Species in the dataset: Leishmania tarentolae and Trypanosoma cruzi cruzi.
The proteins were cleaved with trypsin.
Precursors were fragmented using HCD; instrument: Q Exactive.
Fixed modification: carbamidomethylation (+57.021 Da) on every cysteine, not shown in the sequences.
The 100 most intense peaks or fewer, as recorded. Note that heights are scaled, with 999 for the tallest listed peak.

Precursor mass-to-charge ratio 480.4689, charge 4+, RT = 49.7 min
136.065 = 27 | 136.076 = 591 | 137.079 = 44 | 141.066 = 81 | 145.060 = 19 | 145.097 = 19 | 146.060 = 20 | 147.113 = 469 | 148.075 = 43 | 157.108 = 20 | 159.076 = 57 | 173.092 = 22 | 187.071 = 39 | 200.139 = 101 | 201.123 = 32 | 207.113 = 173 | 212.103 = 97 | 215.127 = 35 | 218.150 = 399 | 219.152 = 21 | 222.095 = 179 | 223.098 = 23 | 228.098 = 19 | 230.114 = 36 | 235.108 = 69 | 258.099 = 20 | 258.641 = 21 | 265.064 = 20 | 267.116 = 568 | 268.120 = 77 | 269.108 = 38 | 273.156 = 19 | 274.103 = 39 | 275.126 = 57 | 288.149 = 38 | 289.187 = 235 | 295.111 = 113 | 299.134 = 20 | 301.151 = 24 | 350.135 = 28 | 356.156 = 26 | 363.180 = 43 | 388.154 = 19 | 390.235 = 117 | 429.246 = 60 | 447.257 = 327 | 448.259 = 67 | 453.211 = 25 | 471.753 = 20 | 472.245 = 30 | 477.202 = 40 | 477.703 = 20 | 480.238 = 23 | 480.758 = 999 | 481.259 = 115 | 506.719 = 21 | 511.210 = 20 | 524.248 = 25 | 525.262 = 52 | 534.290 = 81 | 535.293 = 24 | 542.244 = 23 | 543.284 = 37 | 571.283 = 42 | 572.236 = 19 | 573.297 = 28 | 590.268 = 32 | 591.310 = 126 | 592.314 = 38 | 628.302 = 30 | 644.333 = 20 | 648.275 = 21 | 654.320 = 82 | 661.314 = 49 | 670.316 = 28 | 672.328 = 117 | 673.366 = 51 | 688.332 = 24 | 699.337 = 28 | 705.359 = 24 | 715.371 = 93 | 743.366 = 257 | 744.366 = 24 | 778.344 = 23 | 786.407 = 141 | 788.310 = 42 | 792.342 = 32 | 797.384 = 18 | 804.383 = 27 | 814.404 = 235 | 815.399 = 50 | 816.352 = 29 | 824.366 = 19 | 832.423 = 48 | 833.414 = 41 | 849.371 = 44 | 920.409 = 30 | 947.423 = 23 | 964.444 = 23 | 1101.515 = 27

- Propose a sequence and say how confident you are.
  MYADSIHHMGANGSGTAAK (0.99)

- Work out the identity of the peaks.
  - imm(Y), 136.076
- imm(Y) isotope, 137.079
- int(GT-H2O), 141.066
- int(GS), 145.060
- y3^2+, 145.097
- y1, 147.113
- int(GT), 159.076
- int(TA), 173.092
- int(AD), 187.071
- y2-H2O, 200.139
- y2-NH3, 201.123
- int(YA-CO), 207.113
- int(GTA-H2O), 212.103
- y5-H2O^2+, 215.127
- y2, 218.150
- y2 isotope, 219.152
- int(GTA), 230.114
- int(YA), 235.108
- y6-H2O^2+, 258.641
- a2, 267.116
- a2 isotope, 268.120
- int(HM), 269.108
- int(ADS), 274.103
- int(HH), 275.126
- y3, 289.187
- b2, 295.111
- int(GTAA), 301.151
- int(YAD), 350.135
- y4, 390.235
- y5-H2O, 429.246
- y5, 447.257
- y5 isotope, 448.259
- int(DSIH), 453.211
- y6, 534.290
- y6 isotope, 535.293
- b10^2+, 572.236
- y7-H2O, 573.297
- y7, 591.310
- y7 isotope, 592.314
- y8-NH3, 688.332
- y8, 705.359
- y10, 833.414
- y11-NH3, 947.423
- y11, 964.444
- y12, 1101.515

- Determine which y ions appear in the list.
  y1, y2, y3, y4, y5, y6, y7, y8, y10, y11 and y12.

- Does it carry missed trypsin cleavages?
  None present.